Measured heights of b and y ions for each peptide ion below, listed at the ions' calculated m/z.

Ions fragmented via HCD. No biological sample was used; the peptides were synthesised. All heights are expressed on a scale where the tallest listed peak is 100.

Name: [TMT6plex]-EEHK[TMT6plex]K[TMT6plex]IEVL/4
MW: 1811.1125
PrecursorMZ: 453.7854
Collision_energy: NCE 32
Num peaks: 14
132.102 7 y1
231.170 6 y2
313.161 12 b3^2
328.196 13 b4^3
359.213 4 b1
447.282 31 b5^3
484.976 17 b6^3
485.310 11 y8^3
488.255 8 b2
491.790 2 b4^2
527.990 100 b7^3
561.013 24 b8^3
594.410 3 y6^2
830.555 1 y5

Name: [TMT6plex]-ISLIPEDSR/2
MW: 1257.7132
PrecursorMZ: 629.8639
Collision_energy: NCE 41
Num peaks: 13
175.119 13 y1
262.151 100 y2
343.254 13 b1
377.178 7 y3
430.286 25 b2
543.370 42 b3
603.273 11 y5
656.454 22 b4
716.357 3 y6
829.441 2 y7
882.550 1 b6
916.473 10 y8
997.577 4 b7

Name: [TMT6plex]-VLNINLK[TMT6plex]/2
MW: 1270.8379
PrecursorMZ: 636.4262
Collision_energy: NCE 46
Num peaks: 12
329.239 100 b1
376.276 45 y1
442.323 52 b2
489.360 22 y2
556.366 74 b3
603.403 25 y3
669.450 15 b4
716.487 7 y4
783.493 14 b5
830.530 6 y5
896.577 3 b6
943.614 6 y6

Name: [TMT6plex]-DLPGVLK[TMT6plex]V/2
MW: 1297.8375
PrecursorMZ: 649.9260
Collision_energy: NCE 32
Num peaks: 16
118.086 2 y1
345.197 72 b1
421.289 6 y6^2
458.281 100 b2
475.344 14 y2
477.831 4 y7^2
555.334 5 b3
588.428 21 y3
591.387 43 b7^2
612.355 5 b4
687.497 3 y4
711.424 17 b5
744.518 8 y5
824.508 11 b6
841.571 89 y6
954.655 20 y7

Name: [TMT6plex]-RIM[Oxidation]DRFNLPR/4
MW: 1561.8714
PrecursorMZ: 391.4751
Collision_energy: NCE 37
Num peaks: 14
136.589 4 y2^2
175.119 61 y1
193.132 1 y3^2
193.639 22 b1^2
250.181 2 b2^2
272.172 100 y2
381.212 6 b4^2
385.256 24 y3
386.271 8 b1
393.548 5 b7^3
401.738 31 y6^2
459.251 19 y7^2
499.299 31 y4
646.367 26 y5

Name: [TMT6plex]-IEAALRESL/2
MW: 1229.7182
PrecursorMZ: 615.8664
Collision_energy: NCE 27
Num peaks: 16
132.102 11 y1
219.134 41 y2
343.254 100 b1
348.177 8 y3
442.282 82 b6^2
472.297 76 b2
504.278 10 y4
506.803 66 b7^2
543.334 23 b3
550.319 66 b8^2
614.371 48 b4
617.362 74 y5
688.399 13 y6
727.455 29 b5
759.436 43 y7
888.479 42 y8

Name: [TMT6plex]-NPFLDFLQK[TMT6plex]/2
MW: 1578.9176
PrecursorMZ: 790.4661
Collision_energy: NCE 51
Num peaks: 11
344.213 100 b1
376.276 26 y1
440.260 1 y5^2
441.266 23 b2
504.334 13 y2
588.334 13 b3
617.418 6 y3
701.418 3 b4
764.487 3 y4
816.445 14 b5
879.514 1 y5

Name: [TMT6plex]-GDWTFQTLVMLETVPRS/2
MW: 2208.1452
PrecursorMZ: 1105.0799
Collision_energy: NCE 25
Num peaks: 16
359.204 41 y3
402.219 100 b2
559.320 34 y5
588.298 23 b3
688.362 22 y6
689.346 13 b4
801.446 14 y7
836.414 22 b5
932.487 33 y8
964.473 16 b6
1031.555 18 y9
1052.559 34 b16^2
1144.639 12 y10
1245.687 12 y11
1277.673 16 b9
1373.746 11 y12

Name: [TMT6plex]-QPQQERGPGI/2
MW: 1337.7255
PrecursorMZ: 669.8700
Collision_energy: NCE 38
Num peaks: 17
286.176 14 y3
343.198 9 y4
358.229 100 b1
455.282 2 b2
491.259 5 y9^2
498.775 21 b6^2
499.299 15 y5
527.286 7 b7^2
575.812 1 b8^2
583.340 8 b3
604.323 4 b9^2
628.341 3 y6
711.399 5 b4
756.400 4 y7
840.441 6 b5
884.458 3 y8
981.511 59 y9